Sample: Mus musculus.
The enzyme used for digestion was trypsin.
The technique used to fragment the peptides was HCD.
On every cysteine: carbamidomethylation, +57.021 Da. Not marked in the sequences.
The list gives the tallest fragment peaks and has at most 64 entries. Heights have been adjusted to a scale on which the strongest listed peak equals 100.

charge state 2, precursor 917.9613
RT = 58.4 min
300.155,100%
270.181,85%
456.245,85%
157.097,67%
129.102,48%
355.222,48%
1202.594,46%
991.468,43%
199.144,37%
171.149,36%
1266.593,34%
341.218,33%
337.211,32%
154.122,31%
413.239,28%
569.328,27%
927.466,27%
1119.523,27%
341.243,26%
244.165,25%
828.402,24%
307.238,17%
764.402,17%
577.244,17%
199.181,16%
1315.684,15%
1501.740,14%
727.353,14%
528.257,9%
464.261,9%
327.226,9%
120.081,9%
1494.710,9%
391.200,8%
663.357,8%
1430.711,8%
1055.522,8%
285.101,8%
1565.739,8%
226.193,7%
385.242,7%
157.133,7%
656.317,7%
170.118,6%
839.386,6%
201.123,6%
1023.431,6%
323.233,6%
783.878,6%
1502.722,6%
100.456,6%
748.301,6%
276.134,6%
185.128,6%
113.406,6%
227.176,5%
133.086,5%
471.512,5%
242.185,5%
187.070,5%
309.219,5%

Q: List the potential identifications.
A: [Carbamyl]-IIADIFQYTAQHM[Oxidation]PK, 90%

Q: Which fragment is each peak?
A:
  244.165 y2
  391.200 y3
  528.257 y4
  656.317 y5
  727.353 y6
  828.402 y7
  991.468 y8
  1119.523 y9
  1266.593 y10
  1494.710 y12
  1565.739 y13
  157.097 b1
  270.181 b2
  341.218 b3
  456.245 b4
  569.328 b5
  464.261 y4-CH4SO
  663.357 y6-CH4SO
  764.402 y7-CH4SO
  927.466 y8-CH4SO
  1055.522 y9-CH4SO
  1202.594 y10-CH4SO
  1315.684 y11-CH4SO
  1430.711 y12-CH4SO
  1501.740 y13-CH4SO
  129.102 a1
  242.185 a2
  157.133 int. IA-CO
  185.128 int. IA
  187.070 int. AD
  276.134 int. FQ
  285.101 int. HM[Oxidation]
  300.155 int. IAD
  413.239 int. IADI
  120.081 immonium F

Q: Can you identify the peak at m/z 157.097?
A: It is b1 at m/z 157.097: the first residue (I), charge 1+.

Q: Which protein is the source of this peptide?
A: Methylmalonyl-CoA mutase, mitochondrial (Mmut, P16332), residues 239 to 253.

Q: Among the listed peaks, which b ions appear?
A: b1, b2, b3, b4 and b5.

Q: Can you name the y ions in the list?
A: y2, y3, y4, y5, y6, y7, y8, y9, y10, y12 and y13.